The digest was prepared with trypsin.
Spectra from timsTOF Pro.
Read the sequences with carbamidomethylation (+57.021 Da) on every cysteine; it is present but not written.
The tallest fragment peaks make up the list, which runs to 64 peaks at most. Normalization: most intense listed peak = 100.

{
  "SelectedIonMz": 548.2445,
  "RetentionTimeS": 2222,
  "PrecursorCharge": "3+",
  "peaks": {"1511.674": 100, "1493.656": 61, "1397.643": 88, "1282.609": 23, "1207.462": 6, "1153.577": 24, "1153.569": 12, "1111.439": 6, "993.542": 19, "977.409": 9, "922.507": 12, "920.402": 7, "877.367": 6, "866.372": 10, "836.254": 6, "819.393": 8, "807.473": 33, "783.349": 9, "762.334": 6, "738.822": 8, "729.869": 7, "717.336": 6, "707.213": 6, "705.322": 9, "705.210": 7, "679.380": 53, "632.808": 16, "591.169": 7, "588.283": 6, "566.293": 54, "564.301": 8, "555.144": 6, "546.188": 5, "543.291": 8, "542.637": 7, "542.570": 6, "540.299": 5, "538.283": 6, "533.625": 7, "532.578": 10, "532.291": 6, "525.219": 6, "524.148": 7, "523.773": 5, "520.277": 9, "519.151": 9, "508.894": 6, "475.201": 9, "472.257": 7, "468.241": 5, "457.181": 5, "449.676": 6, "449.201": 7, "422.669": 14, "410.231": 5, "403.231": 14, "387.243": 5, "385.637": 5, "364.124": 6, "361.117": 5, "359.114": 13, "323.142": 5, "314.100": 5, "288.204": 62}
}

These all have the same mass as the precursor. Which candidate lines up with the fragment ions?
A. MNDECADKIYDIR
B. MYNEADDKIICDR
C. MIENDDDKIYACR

A. Matches (b and y ions) = 13 for A, 1 for B and 1 for C.

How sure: almost certain, 99%
Fragment matches:
y2: 288.204
b3: 361.117
y3: 403.231
internal CADK: 475.201
internal NDEC: 519.151
internal DKIY: 520.277
precursor-NH3 3+: 542.570
y4: 566.293
y10-H2O 2+: 632.808
y5: 679.380
y6: 807.473
b7: 836.254
y7: 922.507
y8: 993.542
y9: 1153.569
y10: 1282.609
y11: 1397.643
y12-H2O: 1493.656
y12: 1511.674